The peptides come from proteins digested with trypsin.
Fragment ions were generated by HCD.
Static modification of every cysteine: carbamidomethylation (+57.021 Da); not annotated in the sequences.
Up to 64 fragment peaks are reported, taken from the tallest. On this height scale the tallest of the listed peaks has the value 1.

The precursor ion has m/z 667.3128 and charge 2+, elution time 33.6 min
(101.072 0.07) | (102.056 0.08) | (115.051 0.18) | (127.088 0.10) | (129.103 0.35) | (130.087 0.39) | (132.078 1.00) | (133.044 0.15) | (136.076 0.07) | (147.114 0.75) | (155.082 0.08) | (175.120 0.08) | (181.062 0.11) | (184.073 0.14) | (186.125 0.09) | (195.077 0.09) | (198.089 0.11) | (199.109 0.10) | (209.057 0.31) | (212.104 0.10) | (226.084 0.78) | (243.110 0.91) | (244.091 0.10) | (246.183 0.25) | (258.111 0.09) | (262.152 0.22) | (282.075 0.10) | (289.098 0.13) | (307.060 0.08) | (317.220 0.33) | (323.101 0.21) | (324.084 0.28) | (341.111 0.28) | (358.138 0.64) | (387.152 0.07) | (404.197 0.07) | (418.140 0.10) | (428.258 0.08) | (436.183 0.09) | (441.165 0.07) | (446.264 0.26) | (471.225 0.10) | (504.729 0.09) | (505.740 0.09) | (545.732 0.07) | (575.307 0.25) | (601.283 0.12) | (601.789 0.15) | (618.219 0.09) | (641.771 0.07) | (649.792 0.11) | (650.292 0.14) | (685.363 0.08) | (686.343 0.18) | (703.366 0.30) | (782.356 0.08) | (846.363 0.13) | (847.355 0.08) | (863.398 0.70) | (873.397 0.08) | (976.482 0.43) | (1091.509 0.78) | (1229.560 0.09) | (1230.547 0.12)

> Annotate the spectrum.
  147.114 y1+ +K
  246.183 y2+ +V
  317.220 y3+ +A
  446.264 y4+ +E
  575.307 y5+ +Q[Deamidated]
  703.366 y6+ +Q
  863.398 y7+ +C
  976.482 y8+ +L
  1091.509 y9+ +D
  243.110 b2+ +NQ
  358.138 b3+ +D
  471.225 b4+ +L
  129.103 y1-H2O+
  130.087 y1-NH3+
  685.363 y6-H2O+
  686.343 y6-NH3+
  601.283 y10-H2O++
  226.084 b2-NH3+
  341.111 b3-NH3+
  258.111 internal QQ[Deamidated]
  289.098 internal CQ
  387.152 internal QQ[Deamidated]E
  418.140 internal CQQ[Deamidated]
  101.072 immonium Q
  102.056 immonium E
  133.044 immonium C(cam)
  601.789 y10-H2O++ isotope

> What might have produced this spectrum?
NQDLCQQ[Deamidated]EAVK 99%

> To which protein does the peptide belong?
Protein disulfide-isomerase A5 (PDIA5, Q14554), residues 461 to 471.

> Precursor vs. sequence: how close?
The theoretical m/z is 667.3063, which gives an error of +9.8 ppm.